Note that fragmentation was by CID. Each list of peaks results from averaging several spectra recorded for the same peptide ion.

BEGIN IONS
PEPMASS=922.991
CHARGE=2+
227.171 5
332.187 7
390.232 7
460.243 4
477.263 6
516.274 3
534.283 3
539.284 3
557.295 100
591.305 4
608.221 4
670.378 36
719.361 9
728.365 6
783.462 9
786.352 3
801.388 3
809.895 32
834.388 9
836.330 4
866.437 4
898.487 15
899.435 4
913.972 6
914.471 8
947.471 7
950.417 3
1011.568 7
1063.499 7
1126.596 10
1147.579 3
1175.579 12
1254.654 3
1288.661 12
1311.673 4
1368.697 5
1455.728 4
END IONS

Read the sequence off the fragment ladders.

The precursor is at m/z 922.991, its charge is 2+, and its neutral mass is 1843.967 Da.

The y ions, taken from the C-terminus, build up from water plus a proton (19.018):
y 332.187: +313.169 = an open gap
y 460.243: +128.056 = Q
y 557.295: +97.052 = P
y 670.378: +113.083 = L/I
y 783.462: +113.084 = L/I
y 898.487: +115.025 = D
y 1011.568: +113.081 = L/I
y 1126.596: +115.028 = D
y 1254.654: +128.058 = Q
y 1311.673: +57.019 = G
y 1368.697: +57.024 = G
y 1455.728: +87.031 = S
What remains between the final y ion and the whole peptide (MH+)? 389.25 = an open gap

Starting from a proton (1.007), the b series reads from the N-terminus:
b2 227.171: +226.164 = tentatively L/I + L/I
b3 390.232: +163.061 = Y
b4 477.263: +87.031 = S
b5 534.283: +57.020 = G
b6 591.305: +57.022 = G
b7 719.361: +128.056 = Q
b8 834.388: +115.027 = D
b9 947.471: +113.083 = L/I
b11 1175.579: +228.108 = a mass that would fit D + L/I, or E + V, or M + P
b12 1288.661: +113.082 = L/I

Putting the steps together: [gap 226.164]YSGGQDLDLLPQ[gap 313.169]. This is not a full sequence. L = Leu or Ile.

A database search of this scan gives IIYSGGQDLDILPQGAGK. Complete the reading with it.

The gap of 226.164 is II, calculated 226.168.
The gap of 313.169 is GAGK, calculated 313.175.
The peptide's calculated mass is 1843.968 Da.

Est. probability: 0.99
Assignments:
mz,ion
332.187,y4
460.243,y5 +Q
557.295,y6 +P
670.378,y7 +L
783.462,y8 +I
898.487,y9 +D
1011.568,y10 +L
1126.596,y11 +D
1254.654,y12 +Q
1311.673,y13 +G
1368.697,y14 +G
1455.728,y15 +S
728.365,y15++
809.895,y16++ +Y
866.437,y17++ +I
227.171,b2 +II
390.232,b3 +Y
477.263,b4 +S
534.283,b5 +G
591.305,b6 +G
719.361,b7 +Q
834.388,b8 +D
947.471,b9 +L
1175.579,b11 +DI
1288.661,b12 +L
801.388,y16-NH3++
516.274,b5-H2O
1147.579,a11
913.972,precursor-H2O++
914.471,precursor-NH3++